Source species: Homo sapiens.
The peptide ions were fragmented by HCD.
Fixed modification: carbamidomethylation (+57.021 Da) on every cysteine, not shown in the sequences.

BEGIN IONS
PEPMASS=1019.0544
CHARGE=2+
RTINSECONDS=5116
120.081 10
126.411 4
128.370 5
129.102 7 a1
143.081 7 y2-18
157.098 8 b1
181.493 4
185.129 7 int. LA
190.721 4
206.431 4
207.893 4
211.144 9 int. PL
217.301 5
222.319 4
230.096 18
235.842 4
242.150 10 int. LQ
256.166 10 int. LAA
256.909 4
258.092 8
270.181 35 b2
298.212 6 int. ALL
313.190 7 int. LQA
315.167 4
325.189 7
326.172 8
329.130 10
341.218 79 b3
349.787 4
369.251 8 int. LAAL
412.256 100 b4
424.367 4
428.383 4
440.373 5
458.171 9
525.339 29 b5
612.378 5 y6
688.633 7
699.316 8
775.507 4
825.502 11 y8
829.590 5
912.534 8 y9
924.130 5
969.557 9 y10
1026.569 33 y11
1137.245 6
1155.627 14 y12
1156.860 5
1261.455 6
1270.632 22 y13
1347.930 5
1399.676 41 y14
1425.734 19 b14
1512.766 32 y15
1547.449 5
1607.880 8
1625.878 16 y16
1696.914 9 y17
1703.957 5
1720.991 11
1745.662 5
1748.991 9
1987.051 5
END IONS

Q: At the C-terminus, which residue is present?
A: Alanine, symbol A.

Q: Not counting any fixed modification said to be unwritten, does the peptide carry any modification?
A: Yes; carbamylation on the N-terminus.

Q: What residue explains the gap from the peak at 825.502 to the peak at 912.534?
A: The difference is 87.032, which corresponds to serine (S), residue mass 87.032.

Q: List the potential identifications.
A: [+43.0058]-LLAALLEDEGGSGRPLLQAA
Confidence: 99%

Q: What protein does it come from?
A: Talin-1 (TLN1, Q9Y490), residues 593 to 612.